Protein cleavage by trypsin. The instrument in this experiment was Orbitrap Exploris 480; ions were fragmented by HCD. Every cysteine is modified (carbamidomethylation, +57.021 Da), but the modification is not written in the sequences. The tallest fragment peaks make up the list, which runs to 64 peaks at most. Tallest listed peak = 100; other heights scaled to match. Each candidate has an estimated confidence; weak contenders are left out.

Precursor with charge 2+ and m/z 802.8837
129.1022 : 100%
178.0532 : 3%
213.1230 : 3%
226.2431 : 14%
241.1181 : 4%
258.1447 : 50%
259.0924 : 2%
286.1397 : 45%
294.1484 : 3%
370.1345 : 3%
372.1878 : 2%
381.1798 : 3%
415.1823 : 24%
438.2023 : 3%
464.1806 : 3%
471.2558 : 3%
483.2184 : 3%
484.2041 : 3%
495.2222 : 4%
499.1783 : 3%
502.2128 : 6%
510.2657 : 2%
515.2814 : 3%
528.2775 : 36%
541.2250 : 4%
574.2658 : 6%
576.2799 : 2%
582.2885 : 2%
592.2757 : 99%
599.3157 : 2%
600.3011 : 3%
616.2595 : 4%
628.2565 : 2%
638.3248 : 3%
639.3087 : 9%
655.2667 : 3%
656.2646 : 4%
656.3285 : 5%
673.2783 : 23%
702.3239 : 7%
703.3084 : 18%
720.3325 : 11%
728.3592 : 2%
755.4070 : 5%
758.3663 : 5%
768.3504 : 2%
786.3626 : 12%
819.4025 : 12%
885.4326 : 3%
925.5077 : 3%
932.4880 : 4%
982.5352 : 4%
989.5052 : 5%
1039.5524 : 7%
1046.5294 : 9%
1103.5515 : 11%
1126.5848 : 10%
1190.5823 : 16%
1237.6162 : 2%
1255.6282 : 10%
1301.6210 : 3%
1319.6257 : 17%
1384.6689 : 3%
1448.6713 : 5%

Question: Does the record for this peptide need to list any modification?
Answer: Yes. Reportable: carbamylation on the N-terminus and oxidation on M15.

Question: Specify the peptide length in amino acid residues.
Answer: The peptide is 16 residues long.

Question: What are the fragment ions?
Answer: 294.15 y2+ +M[Oxidation]K; 381.18 y3+ +S; 438.20 y4+ +G; 495.22 y5+ +G; 592.28 y6+ +P; 720.33 y7+ +Q; 819.40 y8+ +V; 932.49 y9+ +L; 989.51 y10+ +G; 1046.53 y11+ +G; 1103.55 y12+ +G; 1190.58 y13+ +S; 1319.63 y14+ +E; 1448.67 y15+ +E; 286.14 b2+ +[Carbamyl]-LE; 415.18 b3+ +E; 502.21 b4+ +S; 616.26 b6+ +GG; 673.28 b7+ +G; 786.36 b8+ +L; 885.43 b9+ +V; 528.28 y6-CH4SO+; 574.27 y6-H2O+; 702.32 y7-H2O+; 703.31 y7-NH3+; 755.41 y8-CH4SO+; 925.51 y10-CH4SO+; 982.54 y11-CH4SO+; 1039.55 y12-CH4SO+; 1126.58 y13-CH4SO+; 1255.63 y14-CH4SO+; 1301.62 y14-H2O+; 1384.67 y15-CH4SO+; 484.20 b4-H2O+; 541.23 b5-H2O+; 655.27 b7-H2O+; 768.35 b8-H2O+; 129.10 a1+; 258.14 a2+; 758.37 a8+; 259.09 int(EE)

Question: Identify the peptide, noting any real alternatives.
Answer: [Carbamyl]-LEESGGGLVQPGGSM[Oxidation]K - 85%

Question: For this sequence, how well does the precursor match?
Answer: Compared with the calculated m/z (802.8829), the error amounts to +1.0 ppm.

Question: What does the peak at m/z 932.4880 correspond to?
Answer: The ion y9+ accounts for m/z 932.4880: the last 9 residues (LVQPGGSMK), charge 1+.